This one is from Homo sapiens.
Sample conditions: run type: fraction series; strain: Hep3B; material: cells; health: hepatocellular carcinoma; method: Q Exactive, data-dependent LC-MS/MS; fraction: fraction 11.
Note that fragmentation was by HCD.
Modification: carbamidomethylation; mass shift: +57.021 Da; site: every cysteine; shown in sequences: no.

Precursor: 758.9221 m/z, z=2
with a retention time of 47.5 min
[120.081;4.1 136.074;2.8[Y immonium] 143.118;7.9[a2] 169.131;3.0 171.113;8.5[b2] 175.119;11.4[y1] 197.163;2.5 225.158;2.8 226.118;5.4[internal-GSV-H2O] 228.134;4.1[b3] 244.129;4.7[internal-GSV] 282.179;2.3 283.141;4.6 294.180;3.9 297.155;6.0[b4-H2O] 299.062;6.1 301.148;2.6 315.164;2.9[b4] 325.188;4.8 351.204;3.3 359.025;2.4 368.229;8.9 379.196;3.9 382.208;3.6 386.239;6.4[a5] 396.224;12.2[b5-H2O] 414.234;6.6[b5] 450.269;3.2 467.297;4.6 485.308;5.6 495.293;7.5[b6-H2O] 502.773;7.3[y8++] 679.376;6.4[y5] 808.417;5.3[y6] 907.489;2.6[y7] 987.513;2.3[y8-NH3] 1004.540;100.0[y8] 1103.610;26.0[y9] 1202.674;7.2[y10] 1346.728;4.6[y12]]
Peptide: GLGSVVPVEYLLDR
Confidence in the match: 99%
Competing matches: nothing close
Modified residues: none; Matched intensity: 77%; Source protein: Lysine-specific demethylase 3B (KDM3B, Q7LBC6); Organism: Homo sapiens